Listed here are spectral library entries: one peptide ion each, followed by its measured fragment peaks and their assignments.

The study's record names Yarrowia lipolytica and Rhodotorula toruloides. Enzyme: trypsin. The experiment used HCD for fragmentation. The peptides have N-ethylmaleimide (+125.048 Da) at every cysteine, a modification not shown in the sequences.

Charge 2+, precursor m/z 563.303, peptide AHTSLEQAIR
110.071	9	Imm-H
120.080	4	?
129.101	9	?
130.086	4	?
136.075	6	?
139.086	7	?
147.112	10	?
148.207	4	?
148.219	11	?
148.230	8	?
159.091	6	?
166.061	6	?
167.081	5	?
172.823	3	?
175.119	9	y1
178.316	10	?
181.108	10	a2
192.076	7	?
192.102	3	?
193.868	4	?
204.135	7	?
209.102	56	b2
209.138	4	?
245.169	4	?
275.171	6	?
281.711	3	?
301.198	22	?
310.152	10	b3
327.178	7	?
349.062	5	?
361.198	17	?
385.290	4	?
388.254	5	?
428.668	6	?
450.683	9	?
476.376	4	?
476.759	7	?
479.708	7	?
484.951	10	?
487.297	4	y4
490.192	5	?
491.212	4	?
492.713	4	?
499.200	6	?
500.723	6	?
501.723	10	?
502.699	9	?
511.706	50	?
518.779	12	y9-H2O(2+)
522.239	7	?
522.733	15	?
523.716	9	?
524.715	26	?
527.786	14	y9(2+)
530.328	4	?
531.245	10	?
532.223	6	?
532.717	16	?
533.720	100	?
541.236	10	?
545.728	12	?
553.794	11	?
554.298	45	prec-H2O(2+)
554.731	51	?
556.793	6	?
573.256	4	?
574.802	4	?
616.335	7	y5
635.164	5	?
666.369	14	?
729.419	8	y6
743.278	4	?
755.403	10	?
761.288	5	?
799.313	4	?
816.457	29	y7
819.287	6	?
860.436	6	?
889.479	12	?
899.487	10	y8-H2O
917.504	70	y8
918.496	8	?
P(correct): 99%